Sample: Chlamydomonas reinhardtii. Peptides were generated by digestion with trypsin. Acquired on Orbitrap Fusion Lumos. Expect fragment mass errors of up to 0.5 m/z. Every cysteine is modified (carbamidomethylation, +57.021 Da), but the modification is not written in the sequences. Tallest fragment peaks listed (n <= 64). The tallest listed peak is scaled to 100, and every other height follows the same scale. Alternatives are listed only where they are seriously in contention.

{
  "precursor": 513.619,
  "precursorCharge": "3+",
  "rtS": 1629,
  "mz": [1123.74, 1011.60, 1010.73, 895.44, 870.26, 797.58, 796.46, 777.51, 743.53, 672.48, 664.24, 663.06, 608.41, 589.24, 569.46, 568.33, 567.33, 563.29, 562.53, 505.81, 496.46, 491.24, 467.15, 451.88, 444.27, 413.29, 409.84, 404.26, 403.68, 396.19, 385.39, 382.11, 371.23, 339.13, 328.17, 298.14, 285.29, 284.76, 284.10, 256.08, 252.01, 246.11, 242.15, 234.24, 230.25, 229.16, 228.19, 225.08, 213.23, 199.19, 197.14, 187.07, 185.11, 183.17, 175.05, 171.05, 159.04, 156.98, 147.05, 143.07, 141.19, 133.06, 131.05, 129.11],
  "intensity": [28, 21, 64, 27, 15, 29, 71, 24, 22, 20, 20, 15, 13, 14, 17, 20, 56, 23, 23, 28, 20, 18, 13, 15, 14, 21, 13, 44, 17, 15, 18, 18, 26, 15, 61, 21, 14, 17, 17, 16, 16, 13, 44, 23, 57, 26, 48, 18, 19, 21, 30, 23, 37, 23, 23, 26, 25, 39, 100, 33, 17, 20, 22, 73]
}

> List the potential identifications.
SSAAVIDVTKYGISK (confident, 99%)

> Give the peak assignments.
234.24 y2
404.26 y4
567.33 y5
796.46 y7
895.44 y8
1010.73 y9
505.81 y9^2
1123.74 y10
562.53 y10^2
175.05 b2
246.11 b3
743.53 b8
129.11 y1-H2O
156.98 b2-H2O
228.19 b3-H2O
147.05 y1 or a2
797.58 y7 iso1
1011.60 y9 iso1

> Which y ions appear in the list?
y2, y4, y5, y7, y8, y9 and y10.

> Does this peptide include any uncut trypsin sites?
1 skipped, after K10.